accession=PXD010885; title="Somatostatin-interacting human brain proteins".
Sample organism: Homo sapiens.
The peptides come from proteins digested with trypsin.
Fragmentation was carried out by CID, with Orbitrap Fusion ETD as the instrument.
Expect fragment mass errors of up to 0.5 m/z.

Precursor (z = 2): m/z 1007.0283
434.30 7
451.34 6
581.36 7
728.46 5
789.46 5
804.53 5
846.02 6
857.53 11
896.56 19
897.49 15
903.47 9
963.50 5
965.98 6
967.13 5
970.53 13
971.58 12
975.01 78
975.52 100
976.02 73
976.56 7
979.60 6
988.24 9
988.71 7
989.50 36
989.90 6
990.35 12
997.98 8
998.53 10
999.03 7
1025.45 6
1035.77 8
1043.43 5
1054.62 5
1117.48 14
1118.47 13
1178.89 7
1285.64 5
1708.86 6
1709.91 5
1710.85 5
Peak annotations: 451.34 [y1] | 581.36 [b2] | 728.46 [b3] | 857.53 [b4] | 896.56 [y5] | 970.53 [b5] | 997.98 [parent-H2O²⁺] | 1043.43 [y6] | 1117.48 [b6] | 1285.64 [y8]
Call: [+304.2054]-EFFEIM[+15.9949]PNYAK[+304.2054], probable
Elemental formula: C80[13C]14H141N19[15N]2O25S | Theoretical neutral mass: 2012.0539 Da | Mass error: -5.9 ppm | Bond coverage: 6 of 10 | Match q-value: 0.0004